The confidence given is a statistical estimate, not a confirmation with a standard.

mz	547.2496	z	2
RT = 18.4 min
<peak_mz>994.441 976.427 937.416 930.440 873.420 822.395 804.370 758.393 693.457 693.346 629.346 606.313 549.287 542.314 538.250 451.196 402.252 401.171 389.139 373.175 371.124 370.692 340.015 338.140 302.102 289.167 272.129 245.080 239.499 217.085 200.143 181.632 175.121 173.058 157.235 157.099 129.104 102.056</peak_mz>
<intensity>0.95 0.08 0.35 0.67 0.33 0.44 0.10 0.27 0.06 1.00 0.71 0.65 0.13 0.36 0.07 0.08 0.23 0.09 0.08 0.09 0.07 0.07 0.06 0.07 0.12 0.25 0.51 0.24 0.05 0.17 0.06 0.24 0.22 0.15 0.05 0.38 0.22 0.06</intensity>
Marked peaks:
* 102.056 = immonium E
* 129.104 = a2+
* 157.099 = b2+
* 173.058 = int GD
* 175.121 = y1+
* 217.085 = int ES
* 245.080 = int DE
* 272.129 = b3+
* 289.167 = y2+
* 302.102 = int GDE
* 373.175 = a4+
* 389.139 = int GDES
* 401.171 = b4+
* 402.252 = y3+
* 538.250 = p-H2O++
* 542.314 = y5-CH4SO+
* 549.287 = y4+
* 606.313 = y5+
* 629.346 = y6-CH4SO+
* 693.346 = y6+
* 758.393 = y7-CH4SO+
* 804.370 = y7-H2O+
* 822.395 = y7+
* 873.420 = y8-CH4SO+
* 930.440 = y9-CH4SO+
* 937.416 = y8+
* 976.427 = y9-H2O+
* 994.441 = y9+
Hits:
1) VGDESGM(+15.99)INR, probability 99%
Modifications: oxidation on M7
Elemental formula: C42H72N14O18S
Theoretical neutral mass: 1092.4870 Da
Mass error: -2.1 ppm
Share of listed intensity explained: 92%
Backbone bonds with an ion: 9 of 9
Precursor neutral mass: 1092.485 Da
Residues the ladder does not order: none

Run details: Species: Arabidopsis thaliana. Immunoprecipitation of tagged DCS proteins, on-bead Lys-C/trypsin digestion, StageTip cleanup; Easy-nLC 1200 with a 35 cm C18 column, 75 min gradient; Orbitrap Eclipse DDA with HCD fragmentation and ion-trap MS2. Conditions of this sample: genotype: DCS2 overexpression (YFP tag); treatment: immunoprecipitation bait DCS2 (YFP tag). Protease for the digest: trypsin. Precursor fragmentation: HCD.